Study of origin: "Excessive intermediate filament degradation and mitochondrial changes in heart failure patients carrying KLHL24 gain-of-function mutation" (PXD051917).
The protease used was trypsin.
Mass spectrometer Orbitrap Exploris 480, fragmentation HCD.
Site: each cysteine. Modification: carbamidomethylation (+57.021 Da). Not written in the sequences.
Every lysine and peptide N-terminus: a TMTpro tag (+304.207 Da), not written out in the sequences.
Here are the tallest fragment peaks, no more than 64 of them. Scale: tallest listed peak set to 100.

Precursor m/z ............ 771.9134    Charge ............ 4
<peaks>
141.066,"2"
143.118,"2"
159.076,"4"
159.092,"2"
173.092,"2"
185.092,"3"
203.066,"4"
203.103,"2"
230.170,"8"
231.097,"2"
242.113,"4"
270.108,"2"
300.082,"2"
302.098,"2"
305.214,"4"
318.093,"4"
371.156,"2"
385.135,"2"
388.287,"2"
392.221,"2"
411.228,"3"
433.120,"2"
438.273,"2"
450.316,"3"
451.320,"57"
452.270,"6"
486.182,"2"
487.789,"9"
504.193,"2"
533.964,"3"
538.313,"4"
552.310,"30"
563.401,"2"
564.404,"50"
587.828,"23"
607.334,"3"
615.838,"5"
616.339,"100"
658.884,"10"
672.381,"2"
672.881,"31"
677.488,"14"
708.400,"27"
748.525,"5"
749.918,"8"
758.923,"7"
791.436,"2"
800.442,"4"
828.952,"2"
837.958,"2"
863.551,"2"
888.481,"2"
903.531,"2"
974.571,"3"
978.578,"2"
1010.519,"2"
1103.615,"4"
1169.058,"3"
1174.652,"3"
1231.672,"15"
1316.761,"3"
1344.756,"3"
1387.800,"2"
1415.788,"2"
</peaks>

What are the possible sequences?
- RAAAASAAEAGIATTGTEDSDDALLK (high, 99%)

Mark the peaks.
AS-H2O internal 141.07 | AS internal 159.08 | AT internal 173.09 | TT-H2O internal 185.09 | DS internal 203.07 | TT internal 203.10 | TE internal 231.10 | DSD-H2O internal 300.08 | DDA internal 302.10 | intact tag 305.21 | DSD internal 318.09 | DSDD internal 433.12 | y1 451.32 | b7^2+ 452.27 | b8^2+ 487.79 | b9^2+ 552.31 | y2 564.40 | b10^2+ 587.83 | b11-H2O^2+ 607.33 | b11^2+ 616.34 | b12^2+ 672.88 | y3 677.49 | b13^2+ 708.40 | y4 748.53 | b14-H2O^2+ 749.92 | b14^2+ 758.92 | b15-H2O^2+ 800.44 | b16-H2O^2+ 828.95 | b16^2+ 837.96 | y5 863.55 | b17^2+ 888.48 | b7 903.53 | b8 974.57 | y6 978.58 | b19^2+ 1010.52 | b9 1103.62 | b22^2+ 1169.06 | b10 1174.65 | b11 1231.67 | a12 1316.76 | b12 1344.76 | a13 1387.80 | b13 1415.79